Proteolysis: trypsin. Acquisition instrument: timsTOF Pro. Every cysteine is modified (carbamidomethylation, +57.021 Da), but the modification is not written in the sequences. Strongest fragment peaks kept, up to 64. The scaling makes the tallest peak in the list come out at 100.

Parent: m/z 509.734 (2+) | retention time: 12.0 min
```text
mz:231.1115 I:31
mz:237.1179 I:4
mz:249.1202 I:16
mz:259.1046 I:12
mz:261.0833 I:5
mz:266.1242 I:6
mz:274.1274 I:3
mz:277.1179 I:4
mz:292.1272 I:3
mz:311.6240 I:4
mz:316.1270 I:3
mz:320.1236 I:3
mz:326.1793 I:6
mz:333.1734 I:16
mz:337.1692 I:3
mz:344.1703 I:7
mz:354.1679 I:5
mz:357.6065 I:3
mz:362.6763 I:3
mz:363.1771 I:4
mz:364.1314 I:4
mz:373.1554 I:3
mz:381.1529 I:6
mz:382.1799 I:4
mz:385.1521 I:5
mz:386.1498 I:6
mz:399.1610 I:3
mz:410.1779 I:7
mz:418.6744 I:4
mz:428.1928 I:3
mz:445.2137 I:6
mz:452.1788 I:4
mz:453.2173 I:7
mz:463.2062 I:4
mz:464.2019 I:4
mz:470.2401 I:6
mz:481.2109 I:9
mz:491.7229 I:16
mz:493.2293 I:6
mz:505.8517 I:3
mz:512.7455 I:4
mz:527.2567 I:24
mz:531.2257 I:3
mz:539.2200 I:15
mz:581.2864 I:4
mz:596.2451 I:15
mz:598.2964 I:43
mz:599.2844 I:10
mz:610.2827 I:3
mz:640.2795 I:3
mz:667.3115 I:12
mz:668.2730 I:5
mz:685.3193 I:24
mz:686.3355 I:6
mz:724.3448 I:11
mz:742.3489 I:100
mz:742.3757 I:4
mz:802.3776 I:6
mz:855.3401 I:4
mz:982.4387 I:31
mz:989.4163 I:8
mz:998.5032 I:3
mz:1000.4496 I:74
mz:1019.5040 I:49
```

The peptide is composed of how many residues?
10 residues in total.

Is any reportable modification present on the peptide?
No, none to report.

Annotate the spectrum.
249.1202,a2
259.1046,b2-H2O
266.1242,internal AGH
277.1179,b2
292.1272,internal FGS
316.1270,b3-H2O
333.1734,y3
362.6763,y8-H2O++
381.1529,internal GHAD
445.2137,y9++
453.2173,y4-NH3
470.2401,y4
527.2567,y5
531.2257,b6-H2O
598.2964,y6
667.3115,y7-H2O
668.2730,b7-H2O
685.3193,y7
724.3448,y8-H2O
742.3489,y8

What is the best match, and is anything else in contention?
EFGSAGHADK 99%